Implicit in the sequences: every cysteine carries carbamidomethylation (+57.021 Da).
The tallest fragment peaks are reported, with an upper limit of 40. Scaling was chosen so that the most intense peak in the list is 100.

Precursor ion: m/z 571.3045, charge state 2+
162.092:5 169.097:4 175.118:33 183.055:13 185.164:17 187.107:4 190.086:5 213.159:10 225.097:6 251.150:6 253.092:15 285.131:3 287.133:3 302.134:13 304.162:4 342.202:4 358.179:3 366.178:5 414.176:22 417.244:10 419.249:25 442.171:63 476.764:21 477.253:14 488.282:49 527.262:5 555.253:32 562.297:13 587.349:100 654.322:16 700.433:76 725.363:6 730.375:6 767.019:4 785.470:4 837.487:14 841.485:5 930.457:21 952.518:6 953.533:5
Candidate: (+42.01)-FDHLVAIER (very strong, 99%)
Formula: C52H80N14O15
Calculated mass: 1140.5928 Da
Mass error: +1.5 ppm
Bond coverage: 8 of 8
Source protein: D-glutamate cyclase, mitochondrial (DGLUCY, Q7Z3D6)
Protein positions: 428-436
Organism: Homo sapiens
Fragment matches:
162.09 → a1
175.12 → y1
185.16 → internal LV-CO
190.09 → b1
213.16 → internal LV
225.10 → internal DH-CO
251.15 → internal HL
253.09 → internal DH
287.13 → y2-NH3
304.16 → y2
366.18 → internal DHL
414.18 → a3
417.24 → y3
419.25 → y7 2+
442.17 → b3
476.76 → y8 2+
488.28 → y4
527.26 → a4
555.25 → b4
562.30 → p-H2O 2+
587.35 → y5
654.32 → b5
700.43 → y6
725.36 → b6
837.49 → y7
952.52 → y8

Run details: Material from Homo sapiens was analysed. Conditions of this sample: run type: fraction series; strain: Jurkat; material: cell lysate; extract: ubiquitinated peptides (COFRADIC enrichment); method: Q Exactive. The protease used was trypsin. Which fragmentation method? HCD.